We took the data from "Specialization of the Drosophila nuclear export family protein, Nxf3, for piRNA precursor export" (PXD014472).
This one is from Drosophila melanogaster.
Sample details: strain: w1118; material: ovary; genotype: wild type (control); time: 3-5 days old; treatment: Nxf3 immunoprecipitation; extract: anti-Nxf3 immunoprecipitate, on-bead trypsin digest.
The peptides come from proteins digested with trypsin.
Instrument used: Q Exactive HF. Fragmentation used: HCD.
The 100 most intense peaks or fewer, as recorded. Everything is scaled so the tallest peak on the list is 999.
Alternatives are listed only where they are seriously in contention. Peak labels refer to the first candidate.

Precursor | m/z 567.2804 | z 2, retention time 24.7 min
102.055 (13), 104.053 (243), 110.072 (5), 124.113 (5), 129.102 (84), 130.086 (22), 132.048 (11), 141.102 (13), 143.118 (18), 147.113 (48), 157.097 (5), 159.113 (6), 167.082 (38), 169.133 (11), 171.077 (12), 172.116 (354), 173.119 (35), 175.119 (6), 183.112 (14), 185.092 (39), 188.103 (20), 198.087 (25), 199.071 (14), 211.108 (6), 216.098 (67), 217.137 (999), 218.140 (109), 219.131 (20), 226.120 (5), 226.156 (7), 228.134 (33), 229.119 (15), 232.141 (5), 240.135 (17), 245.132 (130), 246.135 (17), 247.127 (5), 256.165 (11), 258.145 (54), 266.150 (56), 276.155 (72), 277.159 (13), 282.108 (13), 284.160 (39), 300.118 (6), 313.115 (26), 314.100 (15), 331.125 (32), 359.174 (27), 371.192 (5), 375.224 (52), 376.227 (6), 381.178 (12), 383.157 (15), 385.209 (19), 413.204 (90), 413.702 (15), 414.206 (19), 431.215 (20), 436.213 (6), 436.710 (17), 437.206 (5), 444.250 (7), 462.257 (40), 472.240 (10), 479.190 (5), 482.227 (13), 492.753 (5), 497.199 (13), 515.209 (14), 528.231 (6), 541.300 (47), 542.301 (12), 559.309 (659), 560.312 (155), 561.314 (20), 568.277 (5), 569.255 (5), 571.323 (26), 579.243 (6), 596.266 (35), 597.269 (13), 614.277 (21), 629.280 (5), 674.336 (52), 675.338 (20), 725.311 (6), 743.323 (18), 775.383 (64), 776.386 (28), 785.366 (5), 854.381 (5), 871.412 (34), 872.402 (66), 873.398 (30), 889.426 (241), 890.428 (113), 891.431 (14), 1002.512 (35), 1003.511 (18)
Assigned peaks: a2 (217.137); y5 (559.309); Imm-M (104.053); y8 (889.426); y5 isotope (560.312); b2 (245.132); y8 isotope (890.428); a2 isotope (218.140); int. PSVE (413.204); y1-H2O (129.102); y2 (276.155); int. NT (216.098); y8-NH3 (872.402); y7 (775.383); int. PSV-H2O (266.150); y2-H2O (258.145); y3 (375.224); y6 (674.336); y1 (147.113); y5-H2O (541.300); y4 (462.257); int. PS (185.092); int. PSV (284.160); int. PS-H2O (167.082); y9 (1002.512); y8-H2O (871.412); int. IN (228.134); int. NTD (331.125); y8-NH3 isotope (873.398); y7 isotope (776.386); b3 (359.174); int. NTD-H2O (313.115); int. NT-H2O (198.087); y1-NH3 (130.086); y6 isotope (675.338); y5 2nd isotope (561.314); int. NT-CO (188.103); int. PSVE isotope (414.206); y9 isotope (1003.511); b2 isotope (246.135); int. VE (229.119); y8 2nd isotope (891.431); y2 isotope (277.159); Imm-E (102.055); int. DPS-H2O (282.108); y5-H2O isotope (542.301); int. DPS (300.118); int. VE-H2O (211.108); y8-H2O++ (436.213); y3 isotope (376.227); y9-H2O++ (492.753); int. PS-CO (157.097)
First choice: MINTDPSVEK, probability 0.99
Elemental formula: C47H80N12O18S
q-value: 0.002
Source protein: LD14924p (Nxf3, Q8IQK4)
Species: Drosophila melanogaster
Precursor neutral mass: 1132.546 Da
Cleavage: one end was not made by the enzyme